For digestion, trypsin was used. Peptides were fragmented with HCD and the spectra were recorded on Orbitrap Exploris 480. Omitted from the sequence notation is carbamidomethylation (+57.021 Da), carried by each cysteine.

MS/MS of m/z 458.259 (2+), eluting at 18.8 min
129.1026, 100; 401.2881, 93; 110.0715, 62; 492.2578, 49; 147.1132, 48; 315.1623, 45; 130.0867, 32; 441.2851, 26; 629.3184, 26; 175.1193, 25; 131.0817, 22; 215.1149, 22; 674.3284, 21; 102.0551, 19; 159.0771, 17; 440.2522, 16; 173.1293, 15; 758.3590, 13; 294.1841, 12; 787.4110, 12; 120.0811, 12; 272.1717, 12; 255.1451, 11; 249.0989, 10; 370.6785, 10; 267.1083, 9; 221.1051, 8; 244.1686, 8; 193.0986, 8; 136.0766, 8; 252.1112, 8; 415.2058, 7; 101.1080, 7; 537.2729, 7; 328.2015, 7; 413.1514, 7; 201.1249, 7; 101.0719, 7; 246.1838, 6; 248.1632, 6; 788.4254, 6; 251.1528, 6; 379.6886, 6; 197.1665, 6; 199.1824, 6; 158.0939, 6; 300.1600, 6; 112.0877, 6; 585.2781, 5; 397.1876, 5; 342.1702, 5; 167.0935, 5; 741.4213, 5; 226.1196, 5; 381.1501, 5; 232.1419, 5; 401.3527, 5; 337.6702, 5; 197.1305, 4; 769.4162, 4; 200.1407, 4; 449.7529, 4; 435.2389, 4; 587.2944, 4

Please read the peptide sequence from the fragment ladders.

The precursor is at m/z 458.259, its charge is 2+, and its neutral mass is 914.503 Da.

Reading from the C-terminal end, the y series starts at water plus a proton (19.018):
y1 147.1132: +128.0954 = K
y2 294.1841: +147.0709 = F
y4 537.2729: +243.0888 = possibly D + Q, or E + N, or G + W (order not shown)
y5 674.3284: +137.0555 = H
y6 787.4110: +113.0826 = L/I
From the final y ion to the full peptide (MH+): 128.10 = K

From these steps alone: KLH[243.0888 Da]FK. L is written for L/I.

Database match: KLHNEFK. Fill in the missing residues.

NE weighs 243.086, for the gap of 243.0888.
Total: 914.497 Da calculated, 914.503 Da from the precursor.

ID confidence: 0.90
Assigned peaks: 129.1026 y1-H2O | 110.0715 imm H | 147.1132 y1 | 130.0867 y1-NH3 | 674.3284 y5 | 102.0551 imm E | 294.1841 y2 | 787.4110 y6 | 120.0811 imm F | 101.1080 a1 | 537.2729 y4 | 337.6702 y5++ | 769.4162 b6 | 449.7529 p-NH3++
Probable co-eluting peptide: SAEHGYPR (2+), giving 159.0771 b2 | 175.1193 y1 | 272.1717 y2 | 435.2389 y3 | 492.2578 y4 | 629.3184 y5 | 758.3590 y6